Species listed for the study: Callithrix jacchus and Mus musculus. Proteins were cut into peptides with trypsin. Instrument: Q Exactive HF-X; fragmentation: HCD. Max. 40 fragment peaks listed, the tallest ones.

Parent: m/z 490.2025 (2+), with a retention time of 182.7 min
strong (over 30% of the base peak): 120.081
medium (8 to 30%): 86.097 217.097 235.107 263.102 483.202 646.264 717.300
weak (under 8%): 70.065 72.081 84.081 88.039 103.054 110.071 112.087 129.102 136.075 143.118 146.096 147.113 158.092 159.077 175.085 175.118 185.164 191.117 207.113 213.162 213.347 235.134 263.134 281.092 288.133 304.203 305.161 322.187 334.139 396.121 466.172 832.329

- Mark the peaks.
  y1+ +R: 175.12
y2+ +F: 322.19
y3+ +C[+58.0055]: 483.20
y4+ +Y: 646.26
y5+ +A: 717.30
y6+ +D: 832.33
b2+ +FD: 263.10
b3+ +A: 334.14
y1-NH3+: 158.09
y2-NH3+: 305.16
y3-NH3+: 466.17
a2+: 235.11
internal AYC[+58.0055]: 396.12
imm D: 88.04
imm R-NH3: 112.09
imm F: 120.08
imm Y: 136.08

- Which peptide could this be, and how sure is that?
  FDAYC[+58.0055]FR, probability 0.99

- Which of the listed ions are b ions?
  b2 and b3.

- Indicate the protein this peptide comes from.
  Neurocan core protein (Ncan, P55066, Mus musculus), residues 350 to 356 (shared; other genes: 1).

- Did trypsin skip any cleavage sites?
  No, none.